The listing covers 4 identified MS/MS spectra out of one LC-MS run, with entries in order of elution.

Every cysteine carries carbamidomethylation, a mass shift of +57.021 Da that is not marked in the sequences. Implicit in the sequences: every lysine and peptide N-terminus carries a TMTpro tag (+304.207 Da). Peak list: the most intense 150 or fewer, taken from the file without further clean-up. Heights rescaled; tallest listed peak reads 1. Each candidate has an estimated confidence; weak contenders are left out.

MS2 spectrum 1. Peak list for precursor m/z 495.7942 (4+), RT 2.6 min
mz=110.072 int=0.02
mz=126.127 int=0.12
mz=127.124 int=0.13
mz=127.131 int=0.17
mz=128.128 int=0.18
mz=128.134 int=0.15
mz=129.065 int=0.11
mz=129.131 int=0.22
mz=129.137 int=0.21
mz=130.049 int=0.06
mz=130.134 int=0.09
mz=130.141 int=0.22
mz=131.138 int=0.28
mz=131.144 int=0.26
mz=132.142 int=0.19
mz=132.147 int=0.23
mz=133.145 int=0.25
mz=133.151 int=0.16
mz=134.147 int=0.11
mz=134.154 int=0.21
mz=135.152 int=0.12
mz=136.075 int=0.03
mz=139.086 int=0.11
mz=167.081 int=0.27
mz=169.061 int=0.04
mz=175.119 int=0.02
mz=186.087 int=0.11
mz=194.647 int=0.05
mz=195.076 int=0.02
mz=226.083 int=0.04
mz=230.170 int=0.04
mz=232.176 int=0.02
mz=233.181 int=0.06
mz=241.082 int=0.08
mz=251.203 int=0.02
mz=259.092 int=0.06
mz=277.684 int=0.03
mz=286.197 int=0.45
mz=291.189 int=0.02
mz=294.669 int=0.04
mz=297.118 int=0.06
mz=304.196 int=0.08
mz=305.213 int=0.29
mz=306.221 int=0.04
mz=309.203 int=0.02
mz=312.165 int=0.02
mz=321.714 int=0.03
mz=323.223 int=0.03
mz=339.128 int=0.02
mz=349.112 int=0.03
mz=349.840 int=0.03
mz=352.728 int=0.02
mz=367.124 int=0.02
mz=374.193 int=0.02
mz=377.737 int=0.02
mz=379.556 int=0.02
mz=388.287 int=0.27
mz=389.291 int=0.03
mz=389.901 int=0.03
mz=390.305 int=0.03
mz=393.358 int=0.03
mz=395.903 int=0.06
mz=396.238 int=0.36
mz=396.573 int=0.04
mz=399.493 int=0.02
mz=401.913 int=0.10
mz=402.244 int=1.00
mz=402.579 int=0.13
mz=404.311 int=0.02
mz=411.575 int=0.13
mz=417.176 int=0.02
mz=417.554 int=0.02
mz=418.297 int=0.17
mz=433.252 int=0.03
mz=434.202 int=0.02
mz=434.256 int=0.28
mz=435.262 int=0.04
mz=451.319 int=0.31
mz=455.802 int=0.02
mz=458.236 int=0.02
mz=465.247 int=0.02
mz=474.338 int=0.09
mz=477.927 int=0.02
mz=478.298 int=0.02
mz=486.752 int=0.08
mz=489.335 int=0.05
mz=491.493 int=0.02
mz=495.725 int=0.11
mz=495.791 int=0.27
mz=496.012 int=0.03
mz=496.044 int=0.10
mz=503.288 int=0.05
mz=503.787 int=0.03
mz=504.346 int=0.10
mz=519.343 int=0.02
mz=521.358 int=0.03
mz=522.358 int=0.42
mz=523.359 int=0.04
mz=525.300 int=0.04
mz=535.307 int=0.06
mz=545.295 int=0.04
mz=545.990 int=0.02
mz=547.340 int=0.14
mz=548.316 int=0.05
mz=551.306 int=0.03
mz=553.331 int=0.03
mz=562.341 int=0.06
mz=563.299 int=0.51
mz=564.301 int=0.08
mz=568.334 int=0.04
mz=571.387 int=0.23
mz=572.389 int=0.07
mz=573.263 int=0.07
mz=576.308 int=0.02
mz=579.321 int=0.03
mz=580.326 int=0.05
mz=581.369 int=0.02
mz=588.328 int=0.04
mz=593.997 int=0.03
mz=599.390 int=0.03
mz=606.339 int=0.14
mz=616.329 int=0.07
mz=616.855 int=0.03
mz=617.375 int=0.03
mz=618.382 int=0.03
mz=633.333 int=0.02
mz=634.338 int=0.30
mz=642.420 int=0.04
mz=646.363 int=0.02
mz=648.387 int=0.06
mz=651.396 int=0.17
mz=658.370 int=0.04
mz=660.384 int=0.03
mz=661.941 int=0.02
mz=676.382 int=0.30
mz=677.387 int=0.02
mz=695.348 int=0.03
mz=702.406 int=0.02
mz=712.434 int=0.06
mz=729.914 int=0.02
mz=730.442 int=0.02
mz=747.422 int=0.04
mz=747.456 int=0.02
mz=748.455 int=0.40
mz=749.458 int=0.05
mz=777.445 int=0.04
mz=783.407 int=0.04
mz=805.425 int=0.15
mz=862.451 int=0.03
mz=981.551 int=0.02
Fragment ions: y_1 (451.32), y_2 (522.36), y_3 (651.40), y_4 (748.46), b_1 (434.26), b_2 (563.30), b_3 (634.34), b_5++ (568.33), b_6++ (616.86), b_8++ (729.91), y_2-H2O (504.35), y_4-H2O (730.44), b_2-H2O (545.30), b_3-H2O (616.33), b_4-NH3++ (525.30), a_2 (535.31), a_3 (606.34), parent++++ (495.79), int. EAKS(-h2o) (702.41), cleaved tag (305.21), reporter (126.13), reporter (127.12), reporter (127.13), reporter (128.13), reporter (128.13), reporter (129.13), reporter (129.14), reporter (130.13), reporter (130.14), reporter (131.14), reporter (131.14), reporter (132.14), reporter (132.15), reporter (133.15), reporter (133.15), reporter (134.15), reporter (134.15), reporter (135.15), b_1 isotope (435.26), parent++++ isotope (496.04), y_2 isotope (523.36), b_2 isotope (564.30), y_4 isotope (749.46)
Best hit: EEAKS(-h2o)PPEAK
Certainty: highly likely, 90%
PTMs: dehydration on S5
Formula: C70[13C]21H149N15[15N]6O26
Intensity explained: 50%
Source protein: Neurofilament heavy polypeptide (NEFH, P12036)
Protein positions: 556-565

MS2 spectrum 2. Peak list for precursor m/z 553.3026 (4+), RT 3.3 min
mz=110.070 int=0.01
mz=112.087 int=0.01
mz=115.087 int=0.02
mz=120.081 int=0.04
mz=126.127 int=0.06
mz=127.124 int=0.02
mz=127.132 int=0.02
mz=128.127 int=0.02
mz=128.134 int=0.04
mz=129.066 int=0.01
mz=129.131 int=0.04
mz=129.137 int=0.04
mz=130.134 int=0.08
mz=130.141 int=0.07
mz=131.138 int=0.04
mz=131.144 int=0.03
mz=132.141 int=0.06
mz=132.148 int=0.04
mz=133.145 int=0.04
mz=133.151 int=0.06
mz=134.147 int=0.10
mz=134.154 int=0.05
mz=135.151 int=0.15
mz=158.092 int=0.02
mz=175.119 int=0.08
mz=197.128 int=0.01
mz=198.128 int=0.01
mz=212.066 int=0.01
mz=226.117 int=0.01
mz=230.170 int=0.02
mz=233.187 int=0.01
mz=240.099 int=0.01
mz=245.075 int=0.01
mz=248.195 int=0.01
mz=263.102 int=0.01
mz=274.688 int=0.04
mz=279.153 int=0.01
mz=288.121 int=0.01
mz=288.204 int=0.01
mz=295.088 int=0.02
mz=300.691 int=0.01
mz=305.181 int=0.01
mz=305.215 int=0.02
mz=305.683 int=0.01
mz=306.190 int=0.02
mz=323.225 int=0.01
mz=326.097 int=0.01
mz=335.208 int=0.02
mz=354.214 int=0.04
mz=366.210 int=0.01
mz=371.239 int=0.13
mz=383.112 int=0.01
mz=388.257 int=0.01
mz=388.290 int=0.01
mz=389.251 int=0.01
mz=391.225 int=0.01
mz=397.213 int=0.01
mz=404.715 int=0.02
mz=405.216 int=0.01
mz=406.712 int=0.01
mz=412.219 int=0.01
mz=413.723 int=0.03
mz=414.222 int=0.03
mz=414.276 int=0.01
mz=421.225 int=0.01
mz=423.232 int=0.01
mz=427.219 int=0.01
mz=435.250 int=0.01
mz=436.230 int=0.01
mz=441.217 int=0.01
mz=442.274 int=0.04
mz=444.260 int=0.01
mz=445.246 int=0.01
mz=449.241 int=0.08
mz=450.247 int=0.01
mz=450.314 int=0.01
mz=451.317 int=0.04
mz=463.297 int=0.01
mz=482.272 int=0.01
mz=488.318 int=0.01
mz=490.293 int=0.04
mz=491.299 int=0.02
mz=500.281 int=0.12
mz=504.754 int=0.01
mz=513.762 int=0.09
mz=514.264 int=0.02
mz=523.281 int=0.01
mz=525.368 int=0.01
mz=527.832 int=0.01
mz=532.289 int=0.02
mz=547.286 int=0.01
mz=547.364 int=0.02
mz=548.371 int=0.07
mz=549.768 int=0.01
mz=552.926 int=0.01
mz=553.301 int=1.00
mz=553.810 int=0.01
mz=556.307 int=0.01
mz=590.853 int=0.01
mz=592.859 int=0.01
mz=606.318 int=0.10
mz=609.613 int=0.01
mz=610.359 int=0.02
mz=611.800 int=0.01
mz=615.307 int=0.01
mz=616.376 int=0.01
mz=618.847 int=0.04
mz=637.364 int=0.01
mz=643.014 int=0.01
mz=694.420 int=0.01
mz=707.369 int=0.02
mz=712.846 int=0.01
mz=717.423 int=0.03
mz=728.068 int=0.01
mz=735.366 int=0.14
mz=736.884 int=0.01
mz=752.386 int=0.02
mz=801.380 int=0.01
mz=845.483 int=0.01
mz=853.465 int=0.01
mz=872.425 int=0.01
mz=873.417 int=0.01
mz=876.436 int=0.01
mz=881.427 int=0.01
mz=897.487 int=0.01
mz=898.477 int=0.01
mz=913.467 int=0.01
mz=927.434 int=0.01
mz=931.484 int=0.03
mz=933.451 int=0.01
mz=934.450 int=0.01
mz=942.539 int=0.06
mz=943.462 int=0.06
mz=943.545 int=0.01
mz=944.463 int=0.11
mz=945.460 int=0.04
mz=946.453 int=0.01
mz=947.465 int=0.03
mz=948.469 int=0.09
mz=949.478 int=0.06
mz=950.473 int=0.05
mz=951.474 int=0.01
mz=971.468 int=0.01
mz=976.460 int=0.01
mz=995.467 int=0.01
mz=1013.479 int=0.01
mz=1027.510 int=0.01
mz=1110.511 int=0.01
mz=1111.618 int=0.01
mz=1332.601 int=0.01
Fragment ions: y_1 (175.12), y_2 (288.20), y_3 (389.25), y_4 (488.32), y_5 (616.38), y_6 (717.42), y_7 (845.48), y_8 (942.54), b_1 (442.27), b_3 (610.36), b_3++ (305.68), b_5++ (413.72), b_6++ (449.24), b_7++ (513.76), y_1-NH3 (158.09), y_3-H2O (371.24), b_5-H2O++ (404.72), b_7-H2O++ (504.75), a_1 (414.28), int. ASE (288.12), H immonium (110.07), R-NH3 immonium (112.09), cleaved tag (305.22), reporter (126.13), reporter (127.12), reporter (127.13), reporter (128.13), reporter (128.13), reporter (129.13), reporter (129.14), reporter (130.13), reporter (130.14), reporter (131.14), reporter (131.14), reporter (132.14), reporter (132.15), reporter (133.15), reporter (133.15), reporter (134.15), reporter (134.15), reporter (135.15), b_5-H2O++ isotope (405.22), b_5++ isotope (414.22), b_7++ isotope (514.26), y_8 isotope (943.55)
Best hit: HPASEAEIQPQTQVTLR picked at isotope +1
Certainty: almost certain, 99%
PTMs: only the fixed ones
Formula: C89[13C]7H158N26[15N]2O31
Intensity explained: 37%
Source protein: Inactive tyrosine-protein kinase 7 (PTK7, Q13308)
Protein positions: 133-149

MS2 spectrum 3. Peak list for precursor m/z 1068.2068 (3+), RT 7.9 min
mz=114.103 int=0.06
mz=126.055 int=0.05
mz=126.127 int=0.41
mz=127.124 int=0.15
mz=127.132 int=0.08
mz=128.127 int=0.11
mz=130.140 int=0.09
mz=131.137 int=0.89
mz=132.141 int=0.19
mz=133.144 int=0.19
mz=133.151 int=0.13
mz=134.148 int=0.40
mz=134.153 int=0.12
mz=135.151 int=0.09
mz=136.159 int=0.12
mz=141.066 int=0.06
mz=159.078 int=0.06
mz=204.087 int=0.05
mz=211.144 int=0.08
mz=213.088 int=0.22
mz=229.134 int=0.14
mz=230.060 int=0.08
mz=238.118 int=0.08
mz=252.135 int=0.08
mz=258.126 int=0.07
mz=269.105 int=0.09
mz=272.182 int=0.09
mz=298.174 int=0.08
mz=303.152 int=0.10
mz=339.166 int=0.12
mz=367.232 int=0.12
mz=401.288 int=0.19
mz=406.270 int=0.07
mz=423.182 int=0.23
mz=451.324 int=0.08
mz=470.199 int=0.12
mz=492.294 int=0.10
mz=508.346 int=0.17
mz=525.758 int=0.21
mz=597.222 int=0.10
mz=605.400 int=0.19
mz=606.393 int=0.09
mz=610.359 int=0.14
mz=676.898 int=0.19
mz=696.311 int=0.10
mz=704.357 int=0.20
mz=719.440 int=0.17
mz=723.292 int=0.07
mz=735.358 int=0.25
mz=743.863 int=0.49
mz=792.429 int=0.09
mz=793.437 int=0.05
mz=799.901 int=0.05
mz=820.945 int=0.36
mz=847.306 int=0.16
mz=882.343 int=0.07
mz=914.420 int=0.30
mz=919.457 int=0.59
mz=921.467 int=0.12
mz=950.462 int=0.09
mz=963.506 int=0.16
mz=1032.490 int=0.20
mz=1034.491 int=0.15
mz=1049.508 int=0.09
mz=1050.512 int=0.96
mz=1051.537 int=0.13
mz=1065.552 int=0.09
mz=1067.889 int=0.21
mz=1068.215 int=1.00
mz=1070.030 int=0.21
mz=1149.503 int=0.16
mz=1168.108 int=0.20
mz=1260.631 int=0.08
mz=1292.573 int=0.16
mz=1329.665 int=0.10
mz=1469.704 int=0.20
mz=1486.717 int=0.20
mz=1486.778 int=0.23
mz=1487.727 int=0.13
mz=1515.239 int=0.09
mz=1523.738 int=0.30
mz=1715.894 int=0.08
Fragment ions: y_1 (451.32), y_2 (508.35), y_3 (605.40), y_4 (719.44), y_6 (963.51), y_11 (1486.72), y_11++ (743.86), b_4 (792.43), b_5 (921.47), b_6 (1050.51), b_8 (1260.63), b_13 (1715.89), y_11-NH3 (1469.70), y_11-NH3++ (735.36), y_15-NH3++ (919.46), b_6-H2O (1032.49), b_9-H2O (1329.67), a_1 (406.27), int. PL (211.14), int. PLS (298.17), int. PGMH (423.18), reporter (126.13), reporter (127.12), reporter (127.13), reporter (128.13), reporter (130.14), reporter (131.14), reporter (132.14), reporter (133.14), reporter (133.15), reporter (134.15), reporter (134.15), reporter (135.15), b_4 isotope (793.44), y_11 isotope (1487.73)
Best hit: EVVCEEPLSPATVPGMHTEDNPGK picked at isotope +1
Certainty: highly likely, 90%
PTMs: only the fixed ones
Formula: C125[13C]14H223N31[15N]4O46S2
Intensity explained: 52%
Source protein: Interferon gamma receptor 1 (IFNGR1, P15260)
Protein positions: 319-342

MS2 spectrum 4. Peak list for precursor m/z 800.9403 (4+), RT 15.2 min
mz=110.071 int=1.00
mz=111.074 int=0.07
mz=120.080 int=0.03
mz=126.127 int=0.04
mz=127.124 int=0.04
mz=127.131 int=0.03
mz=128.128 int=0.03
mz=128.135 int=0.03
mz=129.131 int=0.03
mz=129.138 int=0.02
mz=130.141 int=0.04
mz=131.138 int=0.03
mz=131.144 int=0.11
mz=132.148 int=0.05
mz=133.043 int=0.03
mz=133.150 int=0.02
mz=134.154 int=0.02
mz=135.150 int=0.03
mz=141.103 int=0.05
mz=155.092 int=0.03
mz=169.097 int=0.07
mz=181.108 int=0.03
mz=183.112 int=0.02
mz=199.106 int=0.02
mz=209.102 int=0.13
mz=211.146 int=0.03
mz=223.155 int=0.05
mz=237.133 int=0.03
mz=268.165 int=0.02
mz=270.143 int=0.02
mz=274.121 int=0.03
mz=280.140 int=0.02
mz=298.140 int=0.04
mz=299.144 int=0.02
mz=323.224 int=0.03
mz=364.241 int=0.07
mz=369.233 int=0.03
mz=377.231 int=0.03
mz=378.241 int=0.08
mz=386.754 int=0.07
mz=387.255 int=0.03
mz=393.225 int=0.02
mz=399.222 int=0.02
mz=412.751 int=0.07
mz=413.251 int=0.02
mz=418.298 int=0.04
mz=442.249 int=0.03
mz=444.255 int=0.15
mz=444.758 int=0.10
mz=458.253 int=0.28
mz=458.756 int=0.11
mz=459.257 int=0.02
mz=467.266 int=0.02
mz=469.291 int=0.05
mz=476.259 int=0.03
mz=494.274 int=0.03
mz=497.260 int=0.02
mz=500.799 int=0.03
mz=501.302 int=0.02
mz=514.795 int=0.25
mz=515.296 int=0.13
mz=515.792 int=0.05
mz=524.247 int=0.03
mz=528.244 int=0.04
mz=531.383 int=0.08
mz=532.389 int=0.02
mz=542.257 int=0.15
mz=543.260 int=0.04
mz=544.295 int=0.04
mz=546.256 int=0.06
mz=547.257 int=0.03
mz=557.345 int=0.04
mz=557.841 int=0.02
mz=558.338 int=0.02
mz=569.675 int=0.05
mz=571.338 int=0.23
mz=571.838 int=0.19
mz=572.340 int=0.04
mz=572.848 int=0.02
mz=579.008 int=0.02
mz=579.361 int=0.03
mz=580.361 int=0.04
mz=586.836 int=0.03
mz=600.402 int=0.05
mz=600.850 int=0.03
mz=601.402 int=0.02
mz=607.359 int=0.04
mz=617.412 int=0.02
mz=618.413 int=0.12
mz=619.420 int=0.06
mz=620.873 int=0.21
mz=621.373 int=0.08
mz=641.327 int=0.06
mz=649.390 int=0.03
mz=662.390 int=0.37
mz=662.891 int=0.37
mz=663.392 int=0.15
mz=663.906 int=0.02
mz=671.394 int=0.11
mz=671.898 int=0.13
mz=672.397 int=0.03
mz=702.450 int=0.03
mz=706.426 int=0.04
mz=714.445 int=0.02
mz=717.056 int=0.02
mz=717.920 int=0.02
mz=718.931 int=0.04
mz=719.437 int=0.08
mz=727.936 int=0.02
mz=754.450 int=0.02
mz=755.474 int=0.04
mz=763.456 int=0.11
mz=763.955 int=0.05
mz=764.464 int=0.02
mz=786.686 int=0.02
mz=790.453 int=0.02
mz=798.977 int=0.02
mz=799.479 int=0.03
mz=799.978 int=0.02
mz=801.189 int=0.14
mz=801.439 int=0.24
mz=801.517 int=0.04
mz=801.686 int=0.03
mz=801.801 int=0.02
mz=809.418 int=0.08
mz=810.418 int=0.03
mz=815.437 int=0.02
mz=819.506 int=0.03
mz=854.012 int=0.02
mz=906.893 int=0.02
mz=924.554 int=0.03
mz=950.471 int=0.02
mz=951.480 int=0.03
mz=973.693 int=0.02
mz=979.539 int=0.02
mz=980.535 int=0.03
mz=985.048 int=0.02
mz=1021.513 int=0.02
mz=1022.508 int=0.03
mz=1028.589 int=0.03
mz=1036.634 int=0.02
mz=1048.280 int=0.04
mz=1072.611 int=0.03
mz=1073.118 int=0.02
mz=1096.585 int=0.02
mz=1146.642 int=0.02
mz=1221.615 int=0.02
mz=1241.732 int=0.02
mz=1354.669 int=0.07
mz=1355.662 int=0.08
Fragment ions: y_5 (542.26), y_6 (641.33), y_8 (809.42), y_13 (1354.67), b_1 (418.30), b_2 (531.38), b_3 (618.41), b_4 (755.47), b_4++ (378.24), b_5++ (458.25), b_6 (1028.59), b_6++ (514.80), b_7++ (571.34), b_8++ (620.87), b_9++ (671.39), b_10++ (727.94), b_11++ (763.46), b_12++ (798.98), b_17++ (1072.61), y_5-H2O (524.25), b_3-H2O (600.40), b_4-H2O++ (369.23), b_9-H2O++ (662.39), b_10-H2O++ (718.93), b_11-H2O++ (754.45), int. PA-CO (141.10), int. PA (169.10), int. AH-CO (181.11), int. TP (199.11), int. AH (209.10), int. LP (211.15), int. VH (237.13), int. PAV (268.17), int. TPA (270.14), int. CL (274.12), int. AAH (280.14), int. PAE (298.14), int. LAAH (393.23), int. PAVHA (476.26), int. PAEFT (546.26), H immonium (110.07), F immonium (120.08), C(cam) immonium (133.04), reporter (126.13), reporter (127.12), reporter (127.13), reporter (128.13), reporter (128.14), reporter (129.13), reporter (129.14), reporter (130.14), reporter (131.14), reporter (131.14), reporter (132.15), reporter (133.15), reporter (134.15), reporter (135.15), H immonium isotope (111.07), int. PAE isotope (299.14), b_5++ isotope (458.76), b_5++ 2nd isotope (459.26), b_6++ isotope (515.30), b_2 isotope (532.39), y_5 isotope (543.26), int. PAEFT isotope (547.26), b_7++ isotope (571.84), b_7++ 2nd isotope (572.34), b_3-H2O isotope (601.40), b_3 isotope (619.42), b_8++ isotope (621.37), b_9-H2O++ isotope (662.89), b_9-H2O++ 2nd isotope (663.39), b_9++ isotope (671.90), b_9++ 2nd isotope (672.40), b_11++ isotope (763.96), b_12++ isotope (799.48), b_12++ 2nd isotope (799.98), y_8 isotope (810.42), b_17++ isotope (1073.12), y_13 isotope (1355.66)
Best hit: LLSHCLLVTLAAHLPAEFTPAVHASLD
Certainty: almost certain, 99%
PTMs: only the fixed ones
Formula: C140[13C]7H235N35[15N]2O40S
Intensity explained: 72%
Source protein: Hemoglobin subunit alpha (HBA1, P69905)
Protein positions: 101-127

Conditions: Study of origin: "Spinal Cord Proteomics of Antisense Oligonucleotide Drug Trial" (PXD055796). The sample was sourced from Homo sapiens. Sample conditions: run type: fraction series; material: spinal cord tissue; extract: high-pH reversed-phase peptide fraction; fraction: 54. Peptides were produced with trypsin as the protease. Fragmentation was carried out by HCD, with Orbitrap Astral as the instrument.